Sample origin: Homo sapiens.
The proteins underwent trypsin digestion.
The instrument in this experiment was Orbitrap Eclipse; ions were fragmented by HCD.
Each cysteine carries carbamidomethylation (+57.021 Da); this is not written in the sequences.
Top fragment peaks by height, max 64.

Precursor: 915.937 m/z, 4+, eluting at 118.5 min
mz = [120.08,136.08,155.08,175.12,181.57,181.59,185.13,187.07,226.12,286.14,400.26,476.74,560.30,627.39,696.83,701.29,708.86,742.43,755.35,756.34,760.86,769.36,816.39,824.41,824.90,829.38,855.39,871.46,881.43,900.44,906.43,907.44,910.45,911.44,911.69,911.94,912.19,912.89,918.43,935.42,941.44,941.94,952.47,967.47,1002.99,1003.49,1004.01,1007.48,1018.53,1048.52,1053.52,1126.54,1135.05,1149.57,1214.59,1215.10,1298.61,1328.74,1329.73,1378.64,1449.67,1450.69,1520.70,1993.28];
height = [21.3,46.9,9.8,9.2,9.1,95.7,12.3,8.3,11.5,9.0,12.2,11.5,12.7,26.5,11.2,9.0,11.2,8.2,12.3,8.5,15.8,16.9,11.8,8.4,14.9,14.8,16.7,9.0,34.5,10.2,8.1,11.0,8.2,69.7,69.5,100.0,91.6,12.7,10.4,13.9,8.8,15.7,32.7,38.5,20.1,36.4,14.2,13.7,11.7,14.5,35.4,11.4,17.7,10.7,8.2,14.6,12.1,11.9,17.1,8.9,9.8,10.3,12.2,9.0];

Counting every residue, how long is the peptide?
34 amino acid residues.

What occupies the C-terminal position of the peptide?
Residue: lysine (K).

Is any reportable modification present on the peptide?
Modifications to report: none.

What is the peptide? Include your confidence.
{"LAVDNMQYLGEGTYTATALQAANDMFEDARPGVK": "firm, 99%"}

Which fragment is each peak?
* 120.08 = immonium F
* 136.08 = immonium Y
* 155.08 = int PG
* 185.13 = b2
* 187.07 = int GE
* 286.14 = int AVD
* 400.26 = y4
* 627.39 = y6
* 742.43 = y7
* 755.35 = b7-NH3
* 760.86 = y14++
* 816.39 = y15-NH3++
* 824.90 = y15++
* 871.46 = y8
* 881.43 = y16++
* 907.44 = a8
* 911.44 = precursor-H2O++++
* 911.69 = precursor-NH3++++
* 911.94 = precursor-NH3++++ 13C
* 912.19 = precursor-NH3++++ 13C2
* 935.42 = b8
* 967.47 = y18++
* 1002.99 = y19++
* 1003.49 = y19++ 13C
* 1018.53 = y9
* 1048.52 = b9
* 1053.52 = y20++
* 1135.05 = y21++
* 1149.57 = y10
* 1298.61 = y25-NH3++
* 1378.64 = y12
* 1449.67 = y13
* 1520.70 = y14